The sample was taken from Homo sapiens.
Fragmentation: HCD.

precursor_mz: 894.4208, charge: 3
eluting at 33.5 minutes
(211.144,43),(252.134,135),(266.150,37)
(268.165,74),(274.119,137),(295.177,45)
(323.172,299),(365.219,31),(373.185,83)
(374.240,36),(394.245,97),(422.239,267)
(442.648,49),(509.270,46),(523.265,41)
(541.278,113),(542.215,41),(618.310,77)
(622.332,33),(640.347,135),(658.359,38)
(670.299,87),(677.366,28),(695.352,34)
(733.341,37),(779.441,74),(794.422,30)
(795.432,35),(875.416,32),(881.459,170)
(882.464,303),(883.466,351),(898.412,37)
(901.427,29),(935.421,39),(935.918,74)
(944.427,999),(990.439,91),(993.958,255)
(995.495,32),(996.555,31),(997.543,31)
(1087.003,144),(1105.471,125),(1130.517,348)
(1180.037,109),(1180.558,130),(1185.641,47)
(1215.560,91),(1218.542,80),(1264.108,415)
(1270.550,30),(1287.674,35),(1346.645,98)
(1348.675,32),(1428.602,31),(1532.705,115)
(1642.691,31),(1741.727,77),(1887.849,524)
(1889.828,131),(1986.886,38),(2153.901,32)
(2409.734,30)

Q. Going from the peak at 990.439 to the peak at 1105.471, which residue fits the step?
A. The gap amounts to 115.032; the matching residue is aspartate (D) at residue mass 115.027.

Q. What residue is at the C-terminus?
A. The residue is lysine (K).

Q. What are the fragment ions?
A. 374.240 is y3 +QVK; 618.310 is y5 +ED; 733.341 is y6 +D; 990.439 is y8 +QE; 1105.471 is y9 +D; 1218.542 is y10 +L; 1346.645 is y11 +K; 1532.705 is y13 +GE; 1887.849 is y16 +PEE; 944.427 is y16^2; 1986.886 is y17 +V; 993.958 is y17^2; 1087.003 is y18^2 +W; 1130.517 is y19^2 +S; 1180.037 is y20^2 +V; 1215.560 is y21^2 +A; 1264.108 is y22^2 +P; 875.416 is y23^3 +P; 252.134 is b3 +GPP; 323.172 is b4 +A; 422.239 is b5 +V; 509.270 is b6 +S; 695.352 is b7 +W; 794.422 is b8 +V; 935.421 is y16-H2O^2; 935.918 is y16-NH3^2; 295.177 is a4; 394.245 is a5; 266.150 is internal PPA; 268.165 is internal PAV; 274.119 is internal SW; 365.219 is internal PPAV; 373.185 is internal VSW; 541.278 is internal PAVSW; 640.347 is internal PAVSWV

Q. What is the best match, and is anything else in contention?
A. GPPAVSWVPEEGEKLDQEDEDQVK
ID confidence: very high, 99%